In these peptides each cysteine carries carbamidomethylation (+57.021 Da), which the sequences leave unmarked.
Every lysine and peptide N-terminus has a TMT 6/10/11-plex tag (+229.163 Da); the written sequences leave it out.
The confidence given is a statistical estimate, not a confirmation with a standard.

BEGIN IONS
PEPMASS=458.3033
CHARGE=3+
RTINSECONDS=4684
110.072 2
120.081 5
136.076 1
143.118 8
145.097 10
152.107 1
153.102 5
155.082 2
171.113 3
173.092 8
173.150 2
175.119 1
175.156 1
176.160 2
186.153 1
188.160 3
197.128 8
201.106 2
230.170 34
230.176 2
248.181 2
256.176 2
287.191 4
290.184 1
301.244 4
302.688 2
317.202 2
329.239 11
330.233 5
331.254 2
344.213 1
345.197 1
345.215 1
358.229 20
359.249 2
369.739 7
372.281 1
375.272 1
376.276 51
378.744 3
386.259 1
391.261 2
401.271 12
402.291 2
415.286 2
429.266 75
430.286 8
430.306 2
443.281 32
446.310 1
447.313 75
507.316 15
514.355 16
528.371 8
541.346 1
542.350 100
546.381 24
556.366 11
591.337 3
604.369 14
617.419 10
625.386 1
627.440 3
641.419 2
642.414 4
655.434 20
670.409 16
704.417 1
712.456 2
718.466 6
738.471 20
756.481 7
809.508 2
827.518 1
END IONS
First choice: GAALITAVAK (0.99)
Modified residues: only the fixed ones | Error: +1.8 ppm | Intensity explained: 74% | Backbone bonds with an ion: 9 of 9 | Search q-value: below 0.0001 | Source protein: Hexokinase HKDC1 (HKDC1, Q2TB90) | Protein's organism: Homo sapiens | Order not fixed by the main ion series: none
What each peak is: b4 (542.350), b3 (429.266), y2 (447.313), y1 (376.276), whole tag (230.170), y3 (546.381), b5 (655.434), b2 (358.229), b6-H2O (738.471), a4 (514.355), a3 (401.271), y4 (617.419), int(TA-CO) (145.097), y3-H2O (528.371), int(TA) (173.092), y2-NH3 (430.286), int(AV-CO) (143.118), b6 (756.481), y5 (718.466), a2 (330.233), b1 (287.191), int(AV) (171.113), a5 (627.440), b7-H2O (809.508), int(TA-H2O) (155.082), y1-NH3 (359.249), b7 (827.518)

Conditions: This sample is of Homo sapiens origin. Recorded for this sample: run type: fraction series; material: cells; fraction: 7. The enzyme used for digestion was trypsin. Instrument = Q Exactive HF; fragmentation = HCD.